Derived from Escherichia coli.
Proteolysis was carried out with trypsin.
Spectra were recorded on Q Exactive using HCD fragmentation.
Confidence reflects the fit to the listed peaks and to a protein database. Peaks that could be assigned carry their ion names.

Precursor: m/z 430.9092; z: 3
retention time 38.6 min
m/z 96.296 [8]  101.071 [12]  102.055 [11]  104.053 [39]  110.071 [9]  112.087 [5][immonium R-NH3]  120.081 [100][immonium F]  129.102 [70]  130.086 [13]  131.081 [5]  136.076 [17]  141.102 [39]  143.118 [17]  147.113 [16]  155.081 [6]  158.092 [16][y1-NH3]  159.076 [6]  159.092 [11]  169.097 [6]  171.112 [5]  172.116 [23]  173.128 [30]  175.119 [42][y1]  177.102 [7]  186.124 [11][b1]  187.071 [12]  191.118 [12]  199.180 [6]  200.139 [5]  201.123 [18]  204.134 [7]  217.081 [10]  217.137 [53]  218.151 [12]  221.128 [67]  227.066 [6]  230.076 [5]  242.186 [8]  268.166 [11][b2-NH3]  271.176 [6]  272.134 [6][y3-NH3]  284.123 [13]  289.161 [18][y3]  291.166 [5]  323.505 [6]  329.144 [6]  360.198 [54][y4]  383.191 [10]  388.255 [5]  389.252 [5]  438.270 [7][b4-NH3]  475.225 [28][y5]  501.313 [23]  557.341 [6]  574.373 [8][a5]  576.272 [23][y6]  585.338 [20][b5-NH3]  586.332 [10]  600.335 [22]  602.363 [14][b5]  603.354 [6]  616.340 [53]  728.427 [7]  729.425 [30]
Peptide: (+57.02)-KVLGFITDAGGR (fairly high)
Modifications: carbamidomethylation on the N-terminus
Elemental formula: C57H95N17O17
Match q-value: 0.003
Protein match: Phosphoenolpyruvate-protein phosphotransferase (ptsI, P08839)
Location: 175-186
Measured neutral mass: 1289.706 Da
Stretches of unproven order: V2-F5